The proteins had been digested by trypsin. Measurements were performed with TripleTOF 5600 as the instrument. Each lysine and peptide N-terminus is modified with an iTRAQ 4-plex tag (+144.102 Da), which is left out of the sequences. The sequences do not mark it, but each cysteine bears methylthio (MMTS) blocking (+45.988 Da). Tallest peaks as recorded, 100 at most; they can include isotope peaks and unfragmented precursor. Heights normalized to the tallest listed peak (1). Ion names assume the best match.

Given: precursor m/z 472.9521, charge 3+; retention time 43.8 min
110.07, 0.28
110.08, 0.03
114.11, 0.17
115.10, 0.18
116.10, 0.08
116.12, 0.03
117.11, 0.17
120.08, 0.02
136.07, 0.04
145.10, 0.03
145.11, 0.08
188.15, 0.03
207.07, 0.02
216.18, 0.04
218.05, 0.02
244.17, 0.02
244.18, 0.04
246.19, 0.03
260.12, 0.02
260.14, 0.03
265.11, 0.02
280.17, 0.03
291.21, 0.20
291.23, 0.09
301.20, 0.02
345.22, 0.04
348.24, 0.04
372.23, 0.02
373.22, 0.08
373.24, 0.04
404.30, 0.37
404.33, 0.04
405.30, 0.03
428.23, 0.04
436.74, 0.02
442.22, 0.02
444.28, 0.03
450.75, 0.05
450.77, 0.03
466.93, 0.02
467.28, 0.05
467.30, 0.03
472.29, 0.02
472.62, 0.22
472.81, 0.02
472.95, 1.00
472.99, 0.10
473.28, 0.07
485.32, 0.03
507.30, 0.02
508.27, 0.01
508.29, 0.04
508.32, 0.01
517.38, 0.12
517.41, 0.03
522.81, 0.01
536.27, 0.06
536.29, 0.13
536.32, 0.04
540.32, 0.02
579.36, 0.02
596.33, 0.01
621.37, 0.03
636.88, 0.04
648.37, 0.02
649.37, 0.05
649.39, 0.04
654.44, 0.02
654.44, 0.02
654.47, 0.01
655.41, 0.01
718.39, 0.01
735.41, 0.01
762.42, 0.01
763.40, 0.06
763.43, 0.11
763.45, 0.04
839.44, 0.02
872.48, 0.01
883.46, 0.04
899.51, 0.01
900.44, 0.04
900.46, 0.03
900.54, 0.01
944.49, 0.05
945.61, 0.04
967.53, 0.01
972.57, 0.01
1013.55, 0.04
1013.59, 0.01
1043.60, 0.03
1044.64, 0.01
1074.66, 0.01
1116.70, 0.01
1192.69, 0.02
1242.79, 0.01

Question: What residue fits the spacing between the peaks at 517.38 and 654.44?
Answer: Observed 137.06, residue mass 137.06, matched to histidine (H).

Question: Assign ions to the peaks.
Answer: 114.11 [reporter]; 115.10 [reporter]; 116.10 [reporter]; 116.12 [reporter]; 117.11 [reporter]; 145.11 [whole tag]; 216.18 [a1]; 244.18 [b1]; 291.21 [y1]; 345.22 [a2]; 373.22 [b2]; 404.30 [y2]; 405.30 [y2+i]; 442.22 [b6-NH3²⁺]; 450.75 [b6²⁺]; 467.28 [prec-NH3³⁺]; 472.95 [prec³⁺]; 473.28 [prec³⁺+i]; 508.29 [a3]; 517.38 [y3]; 522.81 [y7²⁺]; 536.29 [b3]; 621.37 [a4]; 649.37 [b4]; 654.44 [y4]; 735.41 [a5]; 763.40 [b5]; 900.46 [b6]; 1013.55 [b7]; 1044.64 [y7]

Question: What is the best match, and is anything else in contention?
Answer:
- VEYLNHILK [secure, 99%]

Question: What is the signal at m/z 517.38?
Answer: m/z 517.38 is assigned as y3, that is, the last 3 residues (ILK), charge 1+.